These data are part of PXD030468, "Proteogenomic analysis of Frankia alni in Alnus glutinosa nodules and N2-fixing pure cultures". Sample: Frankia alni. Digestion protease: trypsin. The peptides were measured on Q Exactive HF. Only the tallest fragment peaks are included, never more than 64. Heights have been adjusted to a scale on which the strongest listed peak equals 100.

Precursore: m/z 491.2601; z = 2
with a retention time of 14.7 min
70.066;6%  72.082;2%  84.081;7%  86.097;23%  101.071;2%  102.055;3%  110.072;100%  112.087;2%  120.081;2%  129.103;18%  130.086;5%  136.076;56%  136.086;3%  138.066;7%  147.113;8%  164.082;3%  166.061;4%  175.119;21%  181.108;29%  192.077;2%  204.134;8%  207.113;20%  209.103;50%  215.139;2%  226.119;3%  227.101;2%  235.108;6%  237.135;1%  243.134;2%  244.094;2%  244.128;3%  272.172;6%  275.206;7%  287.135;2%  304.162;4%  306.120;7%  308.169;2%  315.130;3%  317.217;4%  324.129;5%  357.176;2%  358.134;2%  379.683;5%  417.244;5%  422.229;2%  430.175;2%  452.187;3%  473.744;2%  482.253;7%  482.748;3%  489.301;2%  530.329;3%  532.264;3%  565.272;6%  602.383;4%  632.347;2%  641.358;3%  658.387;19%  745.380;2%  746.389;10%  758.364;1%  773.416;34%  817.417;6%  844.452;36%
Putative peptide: HADQLIER - high
Precursor mass error: +1.7 ppm; Bonds covered: 7 of 7; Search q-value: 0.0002; Order not shown by the fragments: none
Annotated peaks:
L/I immonium	86.097
Q immonium	101.071
E immonium	102.055
H immonium	110.072
R-NH3 immonium	112.087
y1+	175.119
a2+	181.108
b2+	209.103
int(IE-CO)	215.139
int(IE)	243.134
int(DQ)	244.094
y2-NH3+	287.135
y2+	304.162
b3-H2O+	306.120
int(ADQ)	315.130
b3+	324.129
int(DQL)	357.176
y3+	417.244
b4+	452.187
parent-H2O++	482.253
parent-NH3++	482.748
y4+	530.329
b5+	565.272
y5-NH3+	641.358
y5+	658.387
y6+	773.416
y7+	844.452